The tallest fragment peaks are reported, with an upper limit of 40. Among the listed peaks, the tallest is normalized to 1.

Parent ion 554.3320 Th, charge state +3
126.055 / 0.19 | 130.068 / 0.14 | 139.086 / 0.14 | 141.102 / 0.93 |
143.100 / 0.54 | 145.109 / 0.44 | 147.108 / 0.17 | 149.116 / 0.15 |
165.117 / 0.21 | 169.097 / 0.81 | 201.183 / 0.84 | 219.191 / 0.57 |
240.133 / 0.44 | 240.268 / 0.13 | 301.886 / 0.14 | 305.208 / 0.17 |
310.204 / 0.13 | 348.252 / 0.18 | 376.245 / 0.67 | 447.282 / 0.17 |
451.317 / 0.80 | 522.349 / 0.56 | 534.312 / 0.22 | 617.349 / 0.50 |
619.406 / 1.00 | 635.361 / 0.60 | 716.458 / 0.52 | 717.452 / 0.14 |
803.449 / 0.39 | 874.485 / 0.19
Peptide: [+304.2054]-AASTPAAAPPAK[+304.2054] - confident
PTMs: an iTRAQ 8-plex tag on the N-terminus and an iTRAQ 8-plex tag on K12
Chemical formula: C60[13C]14H125N19[15N]2O21
Theoretical neutral mass: 1659.9769 Da
Error: -1.7 ppm
Bonds covered: 10 of 11
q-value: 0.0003
Protein match: Large ribosomal subunit protein eL22 (RpL22, P50887)
Organism: Drosophila melanogaster
Neutral mass: 1659.974 Da
Stretches of unproven order: P5-A6
Fragment annotation: internal PA-CO at 141.102, internal PA at 169.097, internal PAA at 240.133, intact tag at 305.208, y3++ at 310.204, a1 at 348.252, b1 at 376.245, b2 at 447.282, y1 at 451.317, y2 at 522.349, b3 at 534.312, b4-H2O at 617.349, y3 at 619.406, b4 at 635.361, y4 at 716.458, b6 at 803.449, b7 at 874.485

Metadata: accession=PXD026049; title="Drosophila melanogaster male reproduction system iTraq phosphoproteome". The sample was taken from Drosophila melanogaster. Recorded for this sample: material: male reproductive system (testis, accessory gland, ejaculatory duct, ejaculatory bulb); extract: TiO2 phosphopeptide enrichment; mixed conditions: Wolbachia wMel-infected and uninfected males, 3 replicates each. Digested with trypsin. Fragmentation was carried out by HCD, with Q Exactive HF as the instrument.